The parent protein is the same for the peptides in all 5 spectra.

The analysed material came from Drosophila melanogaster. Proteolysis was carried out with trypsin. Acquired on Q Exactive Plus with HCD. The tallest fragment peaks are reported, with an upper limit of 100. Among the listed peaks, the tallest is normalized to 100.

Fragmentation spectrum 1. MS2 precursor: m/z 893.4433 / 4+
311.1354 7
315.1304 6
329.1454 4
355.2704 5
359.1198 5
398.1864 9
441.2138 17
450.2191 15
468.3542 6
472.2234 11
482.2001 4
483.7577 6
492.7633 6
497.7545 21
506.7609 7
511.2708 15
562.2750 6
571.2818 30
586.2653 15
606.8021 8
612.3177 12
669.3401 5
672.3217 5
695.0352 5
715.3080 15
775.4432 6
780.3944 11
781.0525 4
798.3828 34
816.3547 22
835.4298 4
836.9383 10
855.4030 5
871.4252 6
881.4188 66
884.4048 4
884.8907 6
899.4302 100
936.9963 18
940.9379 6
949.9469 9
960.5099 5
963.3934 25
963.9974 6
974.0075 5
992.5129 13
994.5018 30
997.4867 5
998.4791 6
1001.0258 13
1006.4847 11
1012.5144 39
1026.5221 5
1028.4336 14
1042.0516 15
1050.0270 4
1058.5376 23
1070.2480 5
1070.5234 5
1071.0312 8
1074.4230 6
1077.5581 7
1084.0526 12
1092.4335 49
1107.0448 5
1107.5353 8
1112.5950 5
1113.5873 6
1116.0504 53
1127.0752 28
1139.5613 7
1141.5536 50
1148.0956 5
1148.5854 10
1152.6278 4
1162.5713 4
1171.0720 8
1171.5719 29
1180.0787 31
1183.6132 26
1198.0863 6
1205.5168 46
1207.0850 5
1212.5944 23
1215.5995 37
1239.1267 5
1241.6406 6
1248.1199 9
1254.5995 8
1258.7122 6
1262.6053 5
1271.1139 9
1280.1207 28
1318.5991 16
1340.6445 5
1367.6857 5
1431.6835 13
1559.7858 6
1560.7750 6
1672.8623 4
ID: M(+15.99)IHITGETIEAQDDQSLLKLLIEM(+15.99)TENC(+125.05)PK
Certainty: very high, 99%
Other candidates: n/a
Explained peaks:
472.2234 y3
586.2653 y4
715.3080 y5
816.3547 y6
963.3934 y7
482.2001 y7 2+
1092.4335 y8
1205.5168 y9
1318.5991 y10
1431.6835 y11
1559.7858 y12
780.3944 y12 2+
1672.8623 y13
836.9383 y13 2+
936.9963 y15 2+
1001.0258 y16 2+
1058.5376 y17 2+
1116.0504 y18 2+
1180.0787 y19 2+
1215.5995 y20 2+
1280.1207 y21 2+
398.1864 b3
511.2708 b4
612.3177 b5
669.3401 b6
798.3828 b7
899.4302 b8
450.2191 b8 2+
1012.5144 b9
506.7609 b9 2+
1141.5536 b10
571.2818 b10 2+
1212.5944 b11
606.8021 b11 2+
1340.6445 b12
949.9469 b17 2+
1006.4847 b18 2+
1127.0752 b20 2+
1183.6132 b21 2+
1028.4336 y8-CH4SO
1074.4230 y8-H2O
1254.5995 y10-CH4SO
1367.6857 y11-CH4SO
992.5129 y16-NH3 2+
1050.0270 y17-NH3 2+
1084.0526 y18-CH4SO 2+
1107.0448 y18-H2O 2+
1107.5353 y18-NH3 2+
1171.0720 y19-H2O 2+
1171.5719 y19-NH3 2+
1207.0850 y20-NH3 2+
1248.1199 y21-CH4SO 2+
1271.1139 y21-H2O 2+
835.4298 b8-CH4SO
881.4188 b8-H2O
441.2138 b8-H2O 2+
994.5018 b9-H2O
497.7545 b9-H2O 2+
1077.5581 b10-CH4SO
562.2750 b10-H2O 2+
884.4048 b16-H2O 2+
884.8907 b16-NH3 2+
940.9379 b17-H2O 2+
997.4867 b18-H2O 2+
311.1354 internal EAQ-H2O
315.1304 internal AQD
329.1454 internal EAQ
355.2704 internal LLK
359.1198 internal QDD
468.3542 internal LLKL

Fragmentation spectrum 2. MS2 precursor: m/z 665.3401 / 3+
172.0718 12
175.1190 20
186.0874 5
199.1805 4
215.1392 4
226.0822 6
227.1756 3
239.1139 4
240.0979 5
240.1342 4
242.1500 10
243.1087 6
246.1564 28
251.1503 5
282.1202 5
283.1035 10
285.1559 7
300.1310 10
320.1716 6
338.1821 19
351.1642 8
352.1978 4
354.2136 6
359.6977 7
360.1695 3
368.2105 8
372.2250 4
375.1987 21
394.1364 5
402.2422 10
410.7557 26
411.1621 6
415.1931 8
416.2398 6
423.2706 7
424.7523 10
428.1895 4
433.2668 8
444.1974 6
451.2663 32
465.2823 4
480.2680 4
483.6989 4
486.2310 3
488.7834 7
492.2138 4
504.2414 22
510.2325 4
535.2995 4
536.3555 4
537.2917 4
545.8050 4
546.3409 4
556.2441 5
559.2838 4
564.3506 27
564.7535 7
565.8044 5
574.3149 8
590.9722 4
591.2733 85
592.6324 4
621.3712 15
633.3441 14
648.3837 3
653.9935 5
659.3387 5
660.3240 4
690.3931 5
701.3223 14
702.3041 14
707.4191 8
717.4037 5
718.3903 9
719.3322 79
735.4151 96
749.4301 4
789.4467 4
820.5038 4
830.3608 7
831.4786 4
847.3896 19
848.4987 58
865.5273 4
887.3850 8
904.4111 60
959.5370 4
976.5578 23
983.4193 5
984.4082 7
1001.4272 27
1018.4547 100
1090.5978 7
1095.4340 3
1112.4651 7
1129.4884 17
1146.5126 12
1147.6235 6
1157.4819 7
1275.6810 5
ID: VTHLLGNIQNGQQSEEAR
Certainty: very high, 99%
Other candidates: n/a
Explained peaks:
175.1190 y1
246.1564 y2
375.1987 y3
504.2414 y4
591.2733 y5
719.3322 y6
360.1695 y6 2+
847.3896 y7
904.4111 y8
1018.4547 y9
1146.5126 y10
338.1821 b3
451.2663 b4
564.3506 b5
621.3712 b6
735.4151 b7
368.2105 b7 2+
848.4987 b8
424.7523 b8 2+
976.5578 b9
488.7834 b9 2+
1090.5978 b10
545.8050 b10 2+
1147.6235 b11
574.3149 b11 2+
1275.6810 b12
486.2310 y4-H2O
701.3223 y6-H2O
702.3041 y6-NH3
351.1642 y6-H2O 2+
830.3608 y7-NH3
415.1931 y7-H2O 2+
887.3850 y8-NH3
444.1974 y8-NH3 2+
1001.4272 y9-NH3
1129.4884 y10-NH3
564.7535 y10-H2O 2+
320.1716 b3-H2O
546.3409 b5-H2O
717.4037 b7-H2O
718.3903 b7-NH3
359.6977 b7-NH3 2+
831.4786 b8-NH3
416.2398 b8-NH3 2+
959.5370 b9-NH3
480.2680 b9-NH3 2+
537.2917 b10-NH3 2+
565.8044 b11-NH3 2+
423.2706 a4
536.3555 a5
707.4191 a7
820.5038 a8
659.3387 parent-H2O 3+
172.0718 internal GN
186.0874 internal GQ
199.1805 internal LL-CO
227.1756 internal LL
239.1139 internal TH
242.1500 internal IQ
243.1087 internal QN
251.1503 internal HL
285.1559 internal LGN
300.1310 internal QNG
352.1978 internal THL
428.1895 internal QNGQ
465.2823 internal THLL

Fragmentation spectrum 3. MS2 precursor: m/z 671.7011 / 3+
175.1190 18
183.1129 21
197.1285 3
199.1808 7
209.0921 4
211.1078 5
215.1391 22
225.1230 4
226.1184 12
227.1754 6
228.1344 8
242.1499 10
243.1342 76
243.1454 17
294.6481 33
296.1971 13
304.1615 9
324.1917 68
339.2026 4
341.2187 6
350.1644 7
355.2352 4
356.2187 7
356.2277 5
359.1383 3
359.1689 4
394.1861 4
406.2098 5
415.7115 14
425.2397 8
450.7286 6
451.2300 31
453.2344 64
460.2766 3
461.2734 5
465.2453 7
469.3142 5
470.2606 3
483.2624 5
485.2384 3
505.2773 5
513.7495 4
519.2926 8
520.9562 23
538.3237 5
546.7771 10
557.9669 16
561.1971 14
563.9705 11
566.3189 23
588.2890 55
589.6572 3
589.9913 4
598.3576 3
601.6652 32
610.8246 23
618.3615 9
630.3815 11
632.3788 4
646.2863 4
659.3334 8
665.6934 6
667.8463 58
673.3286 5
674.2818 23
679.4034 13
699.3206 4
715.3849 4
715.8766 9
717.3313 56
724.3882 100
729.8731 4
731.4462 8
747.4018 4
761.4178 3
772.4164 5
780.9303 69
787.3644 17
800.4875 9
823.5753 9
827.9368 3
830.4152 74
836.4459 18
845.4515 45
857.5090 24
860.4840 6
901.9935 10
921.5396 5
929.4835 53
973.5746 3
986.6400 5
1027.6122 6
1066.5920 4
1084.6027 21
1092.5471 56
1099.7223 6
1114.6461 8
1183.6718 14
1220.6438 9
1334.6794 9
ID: (-17.03)-QVLEIINKYVLEHFER
Certainty: very high, 99%
Other candidates: n/a
Explained peaks:
175.1190 y1
304.1615 y2
451.2300 y3
226.1184 y3 2+
588.2890 y4
294.6481 y4 2+
717.3313 y5
359.1689 y5 2+
830.4152 y6
415.7115 y6 2+
929.4835 y7
465.2453 y7 2+
1092.5471 y8
546.7771 y8 2+
1220.6438 y9
610.8246 y9 2+
1334.6794 y10
667.8463 y10 2+
724.3882 y11 2+
780.9303 y12 2+
845.4515 y13 2+
563.9705 y13 3+
901.9935 y14 2+
601.6652 y14 3+
211.1078 b2
324.1917 b3
453.2344 b4
566.3189 b5
679.4034 b6
921.5396 b8
461.2734 b8 2+
1084.6027 b9
1183.6718 b10
699.3206 y5-H2O
350.1644 y5-H2O 2+
659.3334 y10-NH3 2+
715.3849 y11-H2O 2+
715.8766 y11-NH3 2+
772.4164 y12-NH3 2+
836.4459 y13-H2O 2+
1066.5920 b9-H2O
183.1129 a2
296.1971 a3
425.2397 a4
538.3237 a5
665.6934 parent-H2O 3+
199.1808 internal II-CO
215.1391 internal LE-CO
225.1230 internal LE-H2O
227.1754 internal II
228.1344 internal IN
243.1342 internal LE
243.1454 internal NK
341.2187 internal IIN
356.2187 internal LEI
356.2277 internal INK
406.2098 internal NKY
469.3142 internal IINK
470.2606 internal EIIN
505.2773 internal NKYV
519.2926 internal INKY
Likely interfering peptide: LQIYPIVLLLR, charge 2, m/z 670.94; its peaks: b2 242.1499, b3 355.2352, y7 823.5753, y8 986.6400, y9 1099.7223

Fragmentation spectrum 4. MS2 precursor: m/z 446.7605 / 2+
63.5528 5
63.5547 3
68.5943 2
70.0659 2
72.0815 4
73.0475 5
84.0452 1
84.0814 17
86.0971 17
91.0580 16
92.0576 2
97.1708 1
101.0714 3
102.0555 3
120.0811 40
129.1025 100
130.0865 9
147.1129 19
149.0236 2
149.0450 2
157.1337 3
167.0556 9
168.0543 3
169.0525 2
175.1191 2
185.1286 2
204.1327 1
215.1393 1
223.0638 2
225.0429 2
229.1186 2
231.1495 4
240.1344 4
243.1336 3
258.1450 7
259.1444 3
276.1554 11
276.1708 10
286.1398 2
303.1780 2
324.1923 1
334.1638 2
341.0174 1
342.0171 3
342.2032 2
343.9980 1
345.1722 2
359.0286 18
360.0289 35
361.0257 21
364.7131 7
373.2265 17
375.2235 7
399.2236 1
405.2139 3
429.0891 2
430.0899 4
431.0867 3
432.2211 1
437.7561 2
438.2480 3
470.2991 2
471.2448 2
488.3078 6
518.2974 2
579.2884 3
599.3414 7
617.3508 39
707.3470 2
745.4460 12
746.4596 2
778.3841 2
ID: FKELVEK
Certainty: very high, 99%
Other candidates: n/a
Explained peaks:
147.1129 y1
276.1554 y2
375.2235 y3
488.3078 y4
617.3508 y5
745.4460 y6
373.2265 y6 2+
276.1708 b2
405.2139 b3
518.2974 b4
129.1025 y1-H2O
130.0865 y1-NH3
258.1450 y2-H2O
470.2991 y4-H2O
599.3414 y5-H2O
364.7131 y6-NH3 2+
259.1444 b2-NH3
437.7561 parent-H2O 2+
438.2480 parent-NH3 2+
215.1393 internal EL-CO
229.1186 internal VE
243.1336 internal EL
324.1923 internal ELV-H2O
342.2032 internal ELV
471.2448 internal ELVE
72.0815 V immonium
84.0452 E-H2O immonium
84.0814 K-NH3 immonium
86.0971 L/I immonium
102.0555 E immonium
120.0811 F immonium

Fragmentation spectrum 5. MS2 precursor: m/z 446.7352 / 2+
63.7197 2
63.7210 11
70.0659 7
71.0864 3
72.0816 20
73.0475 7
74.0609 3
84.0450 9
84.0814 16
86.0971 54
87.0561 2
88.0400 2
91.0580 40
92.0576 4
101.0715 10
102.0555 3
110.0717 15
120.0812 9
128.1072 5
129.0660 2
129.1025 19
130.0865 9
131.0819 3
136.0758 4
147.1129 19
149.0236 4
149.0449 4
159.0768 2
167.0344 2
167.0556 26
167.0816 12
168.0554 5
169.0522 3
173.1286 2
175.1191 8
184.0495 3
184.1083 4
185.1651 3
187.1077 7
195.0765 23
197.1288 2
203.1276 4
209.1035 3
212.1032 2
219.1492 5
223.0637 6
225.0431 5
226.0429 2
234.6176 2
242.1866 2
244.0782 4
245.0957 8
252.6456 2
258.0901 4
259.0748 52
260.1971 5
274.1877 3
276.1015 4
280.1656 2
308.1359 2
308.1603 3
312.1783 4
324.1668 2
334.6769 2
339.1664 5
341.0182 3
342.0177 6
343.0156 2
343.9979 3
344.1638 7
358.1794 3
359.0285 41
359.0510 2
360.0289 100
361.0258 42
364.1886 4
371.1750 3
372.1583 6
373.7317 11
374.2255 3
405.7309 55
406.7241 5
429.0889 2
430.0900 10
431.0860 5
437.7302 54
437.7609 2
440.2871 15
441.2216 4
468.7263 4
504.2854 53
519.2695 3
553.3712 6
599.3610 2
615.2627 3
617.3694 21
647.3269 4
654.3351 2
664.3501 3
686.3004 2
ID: QM(+15.99)LPM(+15.99)LK
Certainty: very high, 98%
Other candidates: n/a
Explained peaks:
147.1129 y1
260.1971 y2
504.2854 y4
252.6456 y4 2+
617.3694 y5
276.1015 b2
129.1025 y1-H2O
130.0865 y1-NH3
242.1866 y2-H2O
440.2871 y4-CH4SO
553.3712 y5-CH4SO
212.1032 b2-CH4SO
258.0901 b2-H2O
259.0748 b2-NH3
371.1750 b3-H2O
372.1583 b3-NH3
615.2627 b5-H2O
101.0715 a1
437.7302 parent-H2O 2+
358.1794 internal M(+15.99)LP
70.0659 P immonium
84.0450 Q-NH3 immonium
84.0814 K-NH3 immonium
86.0971 L/I immonium

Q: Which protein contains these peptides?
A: FI07923p (Karybeta3, Q9VN44).

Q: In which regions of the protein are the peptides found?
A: VTHLLGNIQNGQQSEEAR (39-56), MIHITGETIEAQDDQSLLKLLIEMTENCPK (220-249), FKELVEK (498-504), QMLPMLK (707-713), QVLEIINKYVLEHFER (793-808).

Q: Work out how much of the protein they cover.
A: Of 1105 residues, they cover 78 (7%).